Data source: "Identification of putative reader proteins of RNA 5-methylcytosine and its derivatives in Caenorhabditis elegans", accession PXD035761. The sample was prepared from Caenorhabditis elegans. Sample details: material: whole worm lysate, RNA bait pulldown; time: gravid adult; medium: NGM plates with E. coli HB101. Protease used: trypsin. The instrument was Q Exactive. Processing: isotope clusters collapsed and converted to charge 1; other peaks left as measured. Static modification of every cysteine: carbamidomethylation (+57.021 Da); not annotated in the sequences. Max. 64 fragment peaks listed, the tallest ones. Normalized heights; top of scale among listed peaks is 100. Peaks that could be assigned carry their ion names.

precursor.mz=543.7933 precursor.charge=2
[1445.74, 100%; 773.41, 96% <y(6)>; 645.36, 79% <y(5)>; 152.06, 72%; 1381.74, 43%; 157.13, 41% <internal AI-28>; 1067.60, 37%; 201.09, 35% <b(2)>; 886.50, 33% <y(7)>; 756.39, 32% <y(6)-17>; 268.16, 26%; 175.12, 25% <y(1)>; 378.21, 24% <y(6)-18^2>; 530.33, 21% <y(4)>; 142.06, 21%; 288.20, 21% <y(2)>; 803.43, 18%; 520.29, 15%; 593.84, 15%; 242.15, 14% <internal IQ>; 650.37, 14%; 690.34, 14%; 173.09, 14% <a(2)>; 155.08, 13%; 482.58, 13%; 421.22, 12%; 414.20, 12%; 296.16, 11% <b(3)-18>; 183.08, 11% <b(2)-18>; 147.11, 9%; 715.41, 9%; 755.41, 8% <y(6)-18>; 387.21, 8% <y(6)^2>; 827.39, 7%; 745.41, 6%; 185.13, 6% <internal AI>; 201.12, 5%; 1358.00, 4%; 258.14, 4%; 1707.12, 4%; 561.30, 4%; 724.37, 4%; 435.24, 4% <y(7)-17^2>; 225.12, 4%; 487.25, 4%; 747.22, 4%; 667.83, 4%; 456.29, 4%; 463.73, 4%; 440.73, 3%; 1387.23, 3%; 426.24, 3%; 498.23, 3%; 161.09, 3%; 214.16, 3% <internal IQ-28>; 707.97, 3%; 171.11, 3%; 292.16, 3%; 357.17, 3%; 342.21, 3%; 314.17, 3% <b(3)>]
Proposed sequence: EAIQDEILR - high
Modified residues: none | Molecular formula: C46H79N13O17 | Error: +0.3 ppm | Intensity explained: 48% | Species: Caenorhabditis elegans